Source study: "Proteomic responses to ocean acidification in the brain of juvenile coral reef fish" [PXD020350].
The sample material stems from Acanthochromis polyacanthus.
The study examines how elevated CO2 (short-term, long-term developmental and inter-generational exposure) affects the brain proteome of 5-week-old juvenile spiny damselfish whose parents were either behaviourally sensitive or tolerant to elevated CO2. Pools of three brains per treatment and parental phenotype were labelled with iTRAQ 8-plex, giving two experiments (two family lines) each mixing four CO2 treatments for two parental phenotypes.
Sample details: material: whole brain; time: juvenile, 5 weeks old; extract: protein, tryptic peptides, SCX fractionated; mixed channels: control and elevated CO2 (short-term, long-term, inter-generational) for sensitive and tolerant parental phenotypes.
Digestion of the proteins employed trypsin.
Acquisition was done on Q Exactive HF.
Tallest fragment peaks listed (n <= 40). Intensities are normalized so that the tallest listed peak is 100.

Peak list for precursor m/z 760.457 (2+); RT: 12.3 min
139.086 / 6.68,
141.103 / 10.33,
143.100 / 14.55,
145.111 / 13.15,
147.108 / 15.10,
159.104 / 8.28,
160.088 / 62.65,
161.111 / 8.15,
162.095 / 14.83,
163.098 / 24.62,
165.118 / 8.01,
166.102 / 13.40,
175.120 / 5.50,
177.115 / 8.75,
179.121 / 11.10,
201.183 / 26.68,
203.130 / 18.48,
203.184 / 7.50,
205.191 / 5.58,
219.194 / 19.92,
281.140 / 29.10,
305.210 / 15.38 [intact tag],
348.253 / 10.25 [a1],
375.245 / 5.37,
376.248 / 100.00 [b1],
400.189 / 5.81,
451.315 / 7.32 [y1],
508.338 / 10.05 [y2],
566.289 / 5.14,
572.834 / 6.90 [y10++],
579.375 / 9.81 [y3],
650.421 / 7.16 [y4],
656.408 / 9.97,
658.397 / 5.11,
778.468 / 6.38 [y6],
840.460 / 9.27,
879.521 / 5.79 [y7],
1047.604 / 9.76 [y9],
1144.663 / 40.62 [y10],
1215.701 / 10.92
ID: [+304.2054]-APPATGAAAGK[+304.2054]
P(correct): 0.99
Modified residues: an iTRAQ 8-plex tag on the N-terminus and an iTRAQ 8-plex tag on K11 | Matched intensity: 37% | Bond coverage: 8 of 10 | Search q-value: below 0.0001 | Observed mass: 1518.899 Da